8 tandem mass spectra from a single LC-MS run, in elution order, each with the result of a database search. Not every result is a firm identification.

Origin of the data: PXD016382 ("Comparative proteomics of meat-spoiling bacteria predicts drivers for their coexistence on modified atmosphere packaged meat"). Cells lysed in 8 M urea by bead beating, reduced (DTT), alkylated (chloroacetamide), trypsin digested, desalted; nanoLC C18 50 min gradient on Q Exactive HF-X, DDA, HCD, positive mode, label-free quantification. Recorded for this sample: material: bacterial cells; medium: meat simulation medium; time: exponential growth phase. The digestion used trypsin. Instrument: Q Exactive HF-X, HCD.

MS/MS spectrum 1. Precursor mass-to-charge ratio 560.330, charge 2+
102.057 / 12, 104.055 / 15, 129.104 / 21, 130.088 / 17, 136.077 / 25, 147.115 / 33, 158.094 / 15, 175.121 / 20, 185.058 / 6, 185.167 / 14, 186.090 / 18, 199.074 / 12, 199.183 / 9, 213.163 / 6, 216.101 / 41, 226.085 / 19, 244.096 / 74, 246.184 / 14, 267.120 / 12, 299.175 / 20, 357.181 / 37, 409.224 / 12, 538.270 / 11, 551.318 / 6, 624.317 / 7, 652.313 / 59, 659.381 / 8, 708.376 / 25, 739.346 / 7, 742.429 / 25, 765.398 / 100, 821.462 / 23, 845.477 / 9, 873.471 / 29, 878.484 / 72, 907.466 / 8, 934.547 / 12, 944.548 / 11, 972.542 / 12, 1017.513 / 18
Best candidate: RNTVLSAMVK with an M+1 precursor (medium, 70%) / anything else (very low, 30%)
Fragment ions:
102.057 / 12 [?], 104.055 / 15 [Imm-M], 129.104 / 21 [y1-H2O], 130.088 / 17 [y1-NH3], 136.077 / 25 [?], 147.115 / 33 [y1], 158.094 / 15 [?], 175.121 / 20 [?], 185.058 / 6 [?], 185.167 / 14 [?], 186.090 / 18 [?], 199.074 / 12 [?], 199.183 / 9 [?], 213.163 / 6 [?], 216.101 / 41 [?], 226.085 / 19 [?], 244.096 / 74 [?], 246.184 / 14 [y2], 267.120 / 12 [?], 299.175 / 20 [?], 357.181 / 37 [?], 409.224 / 12 [?], 538.270 / 11 [?], 551.318 / 6 [p-NH3^2+], 624.317 / 7 [?], 652.313 / 59 [?], 659.381 / 8 [?], 708.376 / 25 [?], 739.346 / 7 [?], 742.429 / 25 [b7], 765.398 / 100 [?], 821.462 / 23 [?], 845.477 / 9 [a8], 873.471 / 29 [b8], 878.484 / 72 [?], 907.466 / 8 [?], 934.547 / 12 [?], 944.548 / 11 [a9], 972.542 / 12 [b9], 1017.513 / 18 [?]

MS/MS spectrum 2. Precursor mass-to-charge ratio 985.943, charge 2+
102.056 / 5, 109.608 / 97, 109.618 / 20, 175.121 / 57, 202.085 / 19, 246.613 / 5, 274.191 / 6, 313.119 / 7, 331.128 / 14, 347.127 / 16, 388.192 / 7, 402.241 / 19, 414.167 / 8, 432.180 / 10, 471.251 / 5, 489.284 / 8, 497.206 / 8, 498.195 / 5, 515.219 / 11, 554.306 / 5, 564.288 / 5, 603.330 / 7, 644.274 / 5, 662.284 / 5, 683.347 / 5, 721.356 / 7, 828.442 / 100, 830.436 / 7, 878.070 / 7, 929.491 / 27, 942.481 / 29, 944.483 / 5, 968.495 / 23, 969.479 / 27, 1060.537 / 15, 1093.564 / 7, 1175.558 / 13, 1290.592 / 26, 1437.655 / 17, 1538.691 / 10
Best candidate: NSETTFDDMTPQNSQVR with an M+1 precursor (high, 99%)
Fragment ions:
102.056 / 5 [Imm-E], 109.608 / 97 [?], 109.618 / 20 [?], 175.121 / 57 [y1], 202.085 / 19 [b2], 246.613 / 5 [?], 274.191 / 6 [y2], 313.119 / 7 [b3-H2O], 331.128 / 14 [b3], 347.127 / 16 [?], 388.192 / 7 [?], 402.241 / 19 [?], 414.167 / 8 [b4-H2O], 432.180 / 10 [b4], 471.251 / 5 [?], 489.284 / 8 [y4], 497.206 / 8 [?], 498.195 / 5 [?], 515.219 / 11 [b5-H2O], 554.306 / 5 [?], 564.288 / 5 [?], 603.330 / 7 [y5], 644.274 / 5 [?], 662.284 / 5 [b6-H2O], 683.347 / 5 [?], 721.356 / 7 [?], 828.442 / 100 [y7], 830.436 / 7 [?], 878.070 / 7 [?], 929.491 / 27 [y8], 942.481 / 29 [?], 944.483 / 5 [?], 968.495 / 23 [?], 969.479 / 27 [?], 1060.537 / 15 [y9], 1093.564 / 7 [?], 1175.558 / 13 [y10], 1290.592 / 26 [y11], 1437.655 / 17 [y12], 1538.691 / 10 [?]

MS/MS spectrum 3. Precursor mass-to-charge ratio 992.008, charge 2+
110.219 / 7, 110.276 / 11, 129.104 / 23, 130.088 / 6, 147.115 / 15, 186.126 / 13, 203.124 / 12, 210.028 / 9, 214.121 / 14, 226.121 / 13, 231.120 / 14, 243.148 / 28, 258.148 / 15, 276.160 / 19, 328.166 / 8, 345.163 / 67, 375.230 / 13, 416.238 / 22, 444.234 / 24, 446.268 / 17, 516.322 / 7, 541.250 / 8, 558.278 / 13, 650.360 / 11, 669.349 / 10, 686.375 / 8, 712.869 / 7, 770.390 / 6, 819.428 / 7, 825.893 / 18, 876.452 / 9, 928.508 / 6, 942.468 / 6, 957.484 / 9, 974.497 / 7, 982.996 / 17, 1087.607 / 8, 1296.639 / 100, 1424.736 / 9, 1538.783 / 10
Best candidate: VMNVNKPGNAGSYGFAVEK with an M+1 precursor (high, 99%)
Fragment ions:
110.219 / 7 [?], 110.276 / 11 [?], 129.104 / 23 [y1-H2O], 130.088 / 6 [y1-NH3], 147.115 / 15 [y1], 186.126 / 13 [internal NV-CO], 203.124 / 12 [a2], 210.028 / 9 [?], 214.121 / 14 [internal NV], 226.121 / 13 [?], 231.120 / 14 [b2], 243.148 / 28 [internal NK], 258.148 / 15 [y2-H2O], 276.160 / 19 [y2], 328.166 / 8 [internal NVN], 345.163 / 67 [b3], 375.230 / 13 [y3], 416.238 / 22 [a4], 444.234 / 24 [b4], 446.268 / 17 [y4], 516.322 / 7 [?], 541.250 / 8 [b5-NH3], 558.278 / 13 [b5], 650.360 / 11 [y6], 669.349 / 10 [b6-NH3], 686.375 / 8 [b6], 712.869 / 7 [y14^2+], 770.390 / 6 [?], 819.428 / 7 [y16^2+], 825.893 / 18 [?], 876.452 / 9 [y17^2+], 928.508 / 6 [?], 942.468 / 6 [?], 957.484 / 9 [y9], 974.497 / 7 [?], 982.996 / 17 [p-NH3^2+], 1087.607 / 8 [?], 1296.639 / 100 [y13], 1424.736 / 9 [y14], 1538.783 / 10 [y15]

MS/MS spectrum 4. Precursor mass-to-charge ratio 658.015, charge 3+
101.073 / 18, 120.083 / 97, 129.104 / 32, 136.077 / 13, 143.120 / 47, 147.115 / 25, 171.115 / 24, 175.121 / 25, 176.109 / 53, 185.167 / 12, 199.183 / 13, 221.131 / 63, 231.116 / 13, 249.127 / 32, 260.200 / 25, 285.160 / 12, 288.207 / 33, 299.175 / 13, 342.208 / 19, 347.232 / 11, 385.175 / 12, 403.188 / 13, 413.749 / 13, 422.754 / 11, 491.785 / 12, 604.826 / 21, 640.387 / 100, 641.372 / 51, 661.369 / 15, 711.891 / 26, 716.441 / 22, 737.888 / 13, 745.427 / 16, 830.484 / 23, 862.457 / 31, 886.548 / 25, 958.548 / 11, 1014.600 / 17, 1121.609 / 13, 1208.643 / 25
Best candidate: FTSDVTLSYQGK(+57.02)DVNLK (low, 45%) / FTSDVTLSYQGKD(+57.02)VNLK (very low, 20%) / anything else (very low, 35%)
The doubt is over which residue is modified.
Fragment ions (best match):
101.073 / 18 [Imm-Q], 120.083 / 97 [Imm-F], 129.104 / 32 [y1-H2O], 136.077 / 13 [Imm-Y], 143.120 / 47 [?], 147.115 / 25 [y1], 171.115 / 24 [?], 175.121 / 25 [?], 176.109 / 53 [?], 185.167 / 12 [?], 199.183 / 13 [?], 221.131 / 63 [a2], 231.116 / 13 [b2-H2O], 249.127 / 32 [b2], 260.200 / 25 [y2], 285.160 / 12 [?], 288.207 / 33 [?], 299.175 / 13 [?], 342.208 / 19 [?], 347.232 / 11 [?], 385.175 / 12 [?], 403.188 / 13 [internal TSDV], 413.749 / 13 [?], 422.754 / 11 [?], 491.785 / 12 [?], 604.826 / 21 [y10^2+], 640.387 / 100 [?], 641.372 / 51 [?], 661.369 / 15 [y11^2+], 711.891 / 26 [y12^2+], 716.441 / 22 [?], 737.888 / 13 [?], 745.427 / 16 [?], 830.484 / 23 [y7], 862.457 / 31 [y15^2+], 886.548 / 25 [?], 958.548 / 11 [y8], 1014.600 / 17 [?], 1121.609 / 13 [y9], 1208.643 / 25 [y10]

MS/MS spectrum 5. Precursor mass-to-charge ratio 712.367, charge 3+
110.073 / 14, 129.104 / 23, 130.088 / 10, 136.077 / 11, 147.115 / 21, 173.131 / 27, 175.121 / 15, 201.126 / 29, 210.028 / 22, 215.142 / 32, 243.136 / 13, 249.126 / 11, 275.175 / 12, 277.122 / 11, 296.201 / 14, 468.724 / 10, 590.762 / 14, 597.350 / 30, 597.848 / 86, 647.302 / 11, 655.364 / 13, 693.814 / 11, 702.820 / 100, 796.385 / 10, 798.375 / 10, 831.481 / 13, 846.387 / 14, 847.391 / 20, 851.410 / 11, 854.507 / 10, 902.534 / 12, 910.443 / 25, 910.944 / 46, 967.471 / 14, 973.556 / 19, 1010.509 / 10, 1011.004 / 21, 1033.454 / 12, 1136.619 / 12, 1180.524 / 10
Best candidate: LSITQDDSHYAASNGTLALR with an M+2 precursor (fairly high, 90%)
Fragment ions:
110.073 / 14 [Imm-H], 129.104 / 23 [?], 130.088 / 10 [?], 136.077 / 11 [Imm-Y], 147.115 / 21 [?], 173.131 / 27 [a2], 175.121 / 15 [y1], 201.126 / 29 [b2], 210.028 / 22 [?], 215.142 / 32 [?], 243.136 / 13 [?], 249.126 / 11 [?], 275.175 / 12 [?], 277.122 / 11 [?], 296.201 / 14 [b3-H2O], 468.724 / 10 [?], 590.762 / 14 [?], 597.350 / 30 [?], 597.848 / 86 [?], 647.302 / 11 [?], 655.364 / 13 [?], 693.814 / 11 [?], 702.820 / 100 [?], 796.385 / 10 [?], 798.375 / 10 [?], 831.481 / 13 [y8], 846.387 / 14 [?], 847.391 / 20 [?], 851.410 / 11 [y16-NH3^2+], 854.507 / 10 [?], 902.534 / 12 [?], 910.443 / 25 [y17^2+], 910.944 / 46 [y17^2+ 13C], 967.471 / 14 [?], 973.556 / 19 [y10], 1010.509 / 10 [y19^2+], 1011.004 / 21 [y19^2+ 13C], 1033.454 / 12 [?], 1136.619 / 12 [y11], 1180.524 / 10 [?]

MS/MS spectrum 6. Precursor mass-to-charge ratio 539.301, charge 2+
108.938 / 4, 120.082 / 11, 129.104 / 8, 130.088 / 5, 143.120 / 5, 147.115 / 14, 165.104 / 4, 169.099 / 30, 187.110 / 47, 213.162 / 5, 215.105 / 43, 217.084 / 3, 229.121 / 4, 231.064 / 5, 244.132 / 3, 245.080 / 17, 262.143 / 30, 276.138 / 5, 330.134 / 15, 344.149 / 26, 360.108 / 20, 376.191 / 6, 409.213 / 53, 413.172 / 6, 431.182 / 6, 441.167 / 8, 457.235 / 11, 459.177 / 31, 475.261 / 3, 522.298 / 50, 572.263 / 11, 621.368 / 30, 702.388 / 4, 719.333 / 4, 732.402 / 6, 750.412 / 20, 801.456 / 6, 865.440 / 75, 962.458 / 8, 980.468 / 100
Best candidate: unassigned

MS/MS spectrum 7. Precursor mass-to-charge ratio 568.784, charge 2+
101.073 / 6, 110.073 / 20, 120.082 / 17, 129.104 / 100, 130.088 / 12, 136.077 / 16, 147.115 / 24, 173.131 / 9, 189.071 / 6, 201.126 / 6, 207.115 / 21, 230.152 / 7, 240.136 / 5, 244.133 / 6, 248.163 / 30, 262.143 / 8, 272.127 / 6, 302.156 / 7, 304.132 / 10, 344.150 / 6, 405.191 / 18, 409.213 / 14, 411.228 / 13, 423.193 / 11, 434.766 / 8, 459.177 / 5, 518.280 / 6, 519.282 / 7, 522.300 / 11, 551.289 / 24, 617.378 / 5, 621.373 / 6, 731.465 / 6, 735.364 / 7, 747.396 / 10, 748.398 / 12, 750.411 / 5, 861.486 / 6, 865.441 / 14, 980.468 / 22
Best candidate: (+57.02)-VDDEVLFDK (fairly high, 85%) / anything else (very low, 15%)
Fragment ions:
101.073 / 6 [?], 110.073 / 20 [?], 120.082 / 17 [Imm-F], 129.104 / 100 [a1], 130.088 / 12 [y1-NH3], 136.077 / 16 [?], 147.115 / 24 [y1], 173.131 / 9 [?], 189.071 / 6 [?], 201.126 / 6 [?], 207.115 / 21 [?], 230.152 / 7 [?], 240.136 / 5 [?], 244.133 / 6 [a2], 248.163 / 30 [?], 262.143 / 8 [y2], 272.127 / 6 [b2], 302.156 / 7 [?], 304.132 / 10 [?], 344.150 / 6 [internal DEV], 405.191 / 18 [?], 409.213 / 14 [y3], 411.228 / 13 [?], 423.193 / 11 [?], 434.766 / 8 [?], 459.177 / 5 [internal DDEV], 518.280 / 6 [?], 519.282 / 7 [?], 522.300 / 11 [y4], 551.289 / 24 [?], 617.378 / 5 [?], 621.373 / 6 [y5], 731.465 / 6 [?], 735.364 / 7 [?], 747.396 / 10 [?], 748.398 / 12 [?], 750.411 / 5 [y6], 861.486 / 6 [?], 865.441 / 14 [y7], 980.468 / 22 [y8]

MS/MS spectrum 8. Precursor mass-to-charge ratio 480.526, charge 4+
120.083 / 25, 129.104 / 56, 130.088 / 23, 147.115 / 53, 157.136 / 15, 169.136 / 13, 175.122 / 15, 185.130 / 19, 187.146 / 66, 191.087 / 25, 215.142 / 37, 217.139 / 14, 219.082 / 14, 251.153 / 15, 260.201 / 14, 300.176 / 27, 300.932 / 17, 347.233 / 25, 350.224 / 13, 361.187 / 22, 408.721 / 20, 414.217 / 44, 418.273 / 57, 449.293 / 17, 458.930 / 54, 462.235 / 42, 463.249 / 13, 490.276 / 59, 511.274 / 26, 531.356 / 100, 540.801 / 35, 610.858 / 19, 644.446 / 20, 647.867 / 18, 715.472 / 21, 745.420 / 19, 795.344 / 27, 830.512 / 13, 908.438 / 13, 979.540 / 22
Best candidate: IWNPLTITPNGHADLKK with an M+1 precursor (fairly high, 90%)
Fragment ions:
120.083 / 25 [?], 129.104 / 56 [y1-H2O], 130.088 / 23 [y1-NH3], 147.115 / 53 [y1], 157.136 / 15 [?], 169.136 / 13 [?], 175.122 / 15 [?], 185.130 / 19 [?], 187.146 / 66 [?], 191.087 / 25 [?], 215.142 / 37 [?], 217.139 / 14 [?], 219.082 / 14 [?], 251.153 / 15 [?], 260.201 / 14 [?], 300.176 / 27 [b2], 300.932 / 17 [?], 347.233 / 25 [?], 350.224 / 13 [?], 361.187 / 22 [?], 408.721 / 20 [?], 414.217 / 44 [b3], 418.273 / 57 [?], 449.293 / 17 [?], 458.930 / 54 [?], 462.235 / 42 [?], 463.249 / 13 [?], 490.276 / 59 [y9^2+], 511.274 / 26 [b4], 531.356 / 100 [?], 540.801 / 35 [y10^2+], 610.858 / 19 [?], 644.446 / 20 [?], 647.867 / 18 [y12^2+], 715.472 / 21 [?], 745.420 / 19 [?], 795.344 / 27 [?], 830.512 / 13 [?], 908.438 / 13 [?], 979.540 / 22 [y9]